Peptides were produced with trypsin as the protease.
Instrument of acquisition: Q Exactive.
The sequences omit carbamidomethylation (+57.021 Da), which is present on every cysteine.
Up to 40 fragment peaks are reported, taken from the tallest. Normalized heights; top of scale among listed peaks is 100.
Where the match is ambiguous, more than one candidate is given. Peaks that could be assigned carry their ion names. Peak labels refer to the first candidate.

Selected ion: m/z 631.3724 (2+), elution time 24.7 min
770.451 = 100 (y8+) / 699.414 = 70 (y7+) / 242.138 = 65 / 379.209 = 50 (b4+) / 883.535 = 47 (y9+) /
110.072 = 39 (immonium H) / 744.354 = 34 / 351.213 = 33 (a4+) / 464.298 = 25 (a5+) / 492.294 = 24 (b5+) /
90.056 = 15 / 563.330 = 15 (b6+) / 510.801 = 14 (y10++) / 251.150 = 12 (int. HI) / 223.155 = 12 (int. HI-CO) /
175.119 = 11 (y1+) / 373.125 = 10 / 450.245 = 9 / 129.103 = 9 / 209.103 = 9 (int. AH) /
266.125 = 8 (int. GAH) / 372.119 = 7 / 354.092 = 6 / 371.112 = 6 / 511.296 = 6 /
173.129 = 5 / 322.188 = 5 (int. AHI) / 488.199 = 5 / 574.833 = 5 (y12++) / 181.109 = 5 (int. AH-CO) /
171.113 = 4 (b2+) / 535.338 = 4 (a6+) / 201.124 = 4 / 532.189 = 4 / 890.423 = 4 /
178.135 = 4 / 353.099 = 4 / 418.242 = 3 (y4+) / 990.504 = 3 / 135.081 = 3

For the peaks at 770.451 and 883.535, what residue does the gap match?
Observed 113.084, residue mass 113.084, matched to leucine or isoleucine (L/I).

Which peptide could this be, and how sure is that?
LGAHIAPALAATR
Estimated probability: 99%
Could also be: -

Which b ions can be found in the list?
b2, b4, b5 and b6.

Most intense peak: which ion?
It is y8+ at m/z 770.451: the last 8 residues (APALAATR), charge 1+.

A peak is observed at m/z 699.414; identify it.
m/z 699.414 is labelled y7+, which refers to the last 7 residues (PALAATR), charge 1+.